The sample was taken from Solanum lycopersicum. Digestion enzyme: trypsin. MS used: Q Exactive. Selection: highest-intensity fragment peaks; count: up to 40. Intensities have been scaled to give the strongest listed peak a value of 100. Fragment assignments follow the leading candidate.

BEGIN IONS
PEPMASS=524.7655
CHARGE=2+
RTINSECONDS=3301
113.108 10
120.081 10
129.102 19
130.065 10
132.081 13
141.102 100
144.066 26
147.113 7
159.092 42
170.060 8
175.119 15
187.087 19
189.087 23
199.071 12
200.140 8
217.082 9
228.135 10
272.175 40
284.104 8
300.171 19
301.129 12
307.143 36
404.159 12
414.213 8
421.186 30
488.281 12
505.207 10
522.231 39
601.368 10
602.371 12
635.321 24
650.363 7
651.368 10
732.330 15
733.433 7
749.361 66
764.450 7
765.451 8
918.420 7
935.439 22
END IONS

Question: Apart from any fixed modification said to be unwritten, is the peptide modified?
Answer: Yes. Modification list: carbamidomethylation on C7.

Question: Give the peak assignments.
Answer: 147.113 y1 +K, 307.143 y2 +C[Carbamidomethyl], 421.186 y3 +N, 522.231 y4 +T, 635.321 y5 +L, 749.361 y6 +N, 935.439 y7 +W, 300.171 b2 +IW, 414.213 b3 +N, 129.102 y1-H2O, 404.159 y3-NH3, 505.207 y4-NH3, 732.330 y6-NH3, 918.420 y7-NH3, 272.175 a2, 200.140 NL-CO internal, 228.135 NL internal, 301.129 WN internal, 159.092 imm W

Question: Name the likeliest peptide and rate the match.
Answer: IWNLTNC[Carbamidomethyl]K, 0.99

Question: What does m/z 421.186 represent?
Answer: It is y3 at m/z 421.186: the last 3 residues (NCK), charge 1+.

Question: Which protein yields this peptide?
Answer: mitogen-activated protein kinase (A0A3Q7GX91), residues 1127 to 1134; the same sequence is also encoded elsewhere (other genes: 3).

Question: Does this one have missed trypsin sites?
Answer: No, none.